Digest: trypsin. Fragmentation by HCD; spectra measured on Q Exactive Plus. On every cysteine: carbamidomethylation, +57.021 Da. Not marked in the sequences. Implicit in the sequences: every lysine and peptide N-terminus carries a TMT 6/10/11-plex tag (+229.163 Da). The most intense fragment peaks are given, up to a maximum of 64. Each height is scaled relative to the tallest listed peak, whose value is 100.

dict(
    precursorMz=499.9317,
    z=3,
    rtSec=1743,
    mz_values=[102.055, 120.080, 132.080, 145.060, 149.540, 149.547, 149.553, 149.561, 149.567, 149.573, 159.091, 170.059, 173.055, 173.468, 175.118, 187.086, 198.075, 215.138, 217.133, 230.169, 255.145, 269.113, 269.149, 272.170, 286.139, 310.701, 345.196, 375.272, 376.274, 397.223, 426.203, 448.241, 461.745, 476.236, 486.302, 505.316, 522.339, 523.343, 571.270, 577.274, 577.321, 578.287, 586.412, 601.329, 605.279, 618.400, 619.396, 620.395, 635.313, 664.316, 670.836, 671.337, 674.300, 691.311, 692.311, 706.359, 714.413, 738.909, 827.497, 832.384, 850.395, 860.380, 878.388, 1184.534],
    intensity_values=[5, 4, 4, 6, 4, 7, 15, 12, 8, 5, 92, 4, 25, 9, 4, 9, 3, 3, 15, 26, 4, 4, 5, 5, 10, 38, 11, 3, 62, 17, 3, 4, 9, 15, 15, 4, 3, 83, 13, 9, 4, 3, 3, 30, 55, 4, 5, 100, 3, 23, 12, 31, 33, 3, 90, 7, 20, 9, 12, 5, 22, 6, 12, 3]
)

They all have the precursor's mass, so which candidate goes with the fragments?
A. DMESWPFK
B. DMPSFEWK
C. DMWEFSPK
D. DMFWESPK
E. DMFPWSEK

Answer: A

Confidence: near certain
Ions assigned:
m/z 376.274: y1
m/z 523.343: y2
m/z 620.395: y3
m/z 310.701: y3 2+
m/z 345.196: b1
m/z 476.236: b2
m/z 605.279: b3
m/z 692.311: b4
m/z 878.388: b5
m/z 674.300: b4-H2O
m/z 860.380: b5-H2O
m/z 448.241: a2
m/z 664.316: a4
m/z 850.395: a5
m/z 102.055: E immonium
m/z 120.080: F immonium
m/z 159.091: W immonium
m/z 230.169: cleaved tag